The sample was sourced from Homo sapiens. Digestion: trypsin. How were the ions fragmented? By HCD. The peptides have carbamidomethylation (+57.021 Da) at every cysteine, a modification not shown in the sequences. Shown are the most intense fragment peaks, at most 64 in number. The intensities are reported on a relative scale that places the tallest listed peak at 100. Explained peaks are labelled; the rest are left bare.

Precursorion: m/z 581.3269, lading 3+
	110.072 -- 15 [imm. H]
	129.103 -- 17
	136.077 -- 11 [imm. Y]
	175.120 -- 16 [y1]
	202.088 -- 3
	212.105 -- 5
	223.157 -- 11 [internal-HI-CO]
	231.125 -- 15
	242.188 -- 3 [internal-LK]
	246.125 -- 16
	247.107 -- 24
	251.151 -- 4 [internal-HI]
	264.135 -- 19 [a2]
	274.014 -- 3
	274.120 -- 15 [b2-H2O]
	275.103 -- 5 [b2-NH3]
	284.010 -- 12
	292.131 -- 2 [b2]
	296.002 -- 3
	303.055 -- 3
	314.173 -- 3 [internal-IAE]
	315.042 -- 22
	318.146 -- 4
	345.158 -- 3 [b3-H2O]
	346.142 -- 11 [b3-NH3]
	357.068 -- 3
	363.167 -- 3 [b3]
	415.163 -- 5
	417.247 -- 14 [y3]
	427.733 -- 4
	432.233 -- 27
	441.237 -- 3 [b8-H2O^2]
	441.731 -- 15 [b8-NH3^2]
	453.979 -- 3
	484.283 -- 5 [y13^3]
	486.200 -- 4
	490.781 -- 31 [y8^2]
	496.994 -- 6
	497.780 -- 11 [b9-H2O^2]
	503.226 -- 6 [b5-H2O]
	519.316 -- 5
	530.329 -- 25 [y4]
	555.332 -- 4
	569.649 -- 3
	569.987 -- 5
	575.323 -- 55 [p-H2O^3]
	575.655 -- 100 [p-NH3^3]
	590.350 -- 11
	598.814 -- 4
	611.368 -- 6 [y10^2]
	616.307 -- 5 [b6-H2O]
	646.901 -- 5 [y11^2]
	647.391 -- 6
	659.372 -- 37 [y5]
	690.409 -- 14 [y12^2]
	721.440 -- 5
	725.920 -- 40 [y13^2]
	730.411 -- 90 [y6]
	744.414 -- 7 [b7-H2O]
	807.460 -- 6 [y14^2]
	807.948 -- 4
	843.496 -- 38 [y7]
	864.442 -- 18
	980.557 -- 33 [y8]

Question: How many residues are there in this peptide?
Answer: Its length is 15 residues.

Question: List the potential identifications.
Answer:
* QYASALKHIAEIIER | very strong, 99%